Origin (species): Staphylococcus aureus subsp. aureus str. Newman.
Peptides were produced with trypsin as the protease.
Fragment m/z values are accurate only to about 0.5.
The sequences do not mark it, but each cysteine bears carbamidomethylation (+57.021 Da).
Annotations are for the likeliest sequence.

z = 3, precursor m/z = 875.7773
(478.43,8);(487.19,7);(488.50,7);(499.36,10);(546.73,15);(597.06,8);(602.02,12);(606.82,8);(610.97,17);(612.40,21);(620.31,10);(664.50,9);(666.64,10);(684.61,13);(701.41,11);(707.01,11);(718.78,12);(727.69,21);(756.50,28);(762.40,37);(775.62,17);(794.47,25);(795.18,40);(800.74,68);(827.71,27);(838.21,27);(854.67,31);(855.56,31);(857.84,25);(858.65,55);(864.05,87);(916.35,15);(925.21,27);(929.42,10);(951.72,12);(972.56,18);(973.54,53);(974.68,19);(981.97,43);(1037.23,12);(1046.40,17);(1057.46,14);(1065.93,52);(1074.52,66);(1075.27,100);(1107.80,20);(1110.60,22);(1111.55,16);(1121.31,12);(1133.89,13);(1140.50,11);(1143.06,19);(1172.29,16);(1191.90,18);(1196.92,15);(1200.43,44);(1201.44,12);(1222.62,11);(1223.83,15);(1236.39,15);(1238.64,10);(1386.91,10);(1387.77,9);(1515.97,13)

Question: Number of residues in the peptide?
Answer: 22 residues.

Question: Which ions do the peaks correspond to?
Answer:
b4	478.43
y8++	487.19
y4	499.36
y5	612.40
b6	664.50
y19+++	762.40
y20+++	800.74
y15++	925.21
y8	973.54
y8 iso1	974.68
y16++	981.97
y17++	1046.40
y18++	1074.52
y9	1110.60
y9 iso1	1111.55
b19++	1121.31
y19++	1143.06
y20++	1200.43
b11-H2O	1222.62
b21++	1236.39
y10	1238.64
b13	1515.97

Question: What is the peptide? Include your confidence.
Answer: LLDK[Label:13C(6)15N(2)]GEIDANYFQHTPYLNTEK[Label:13C(6)15N(2)]
Reliability: firm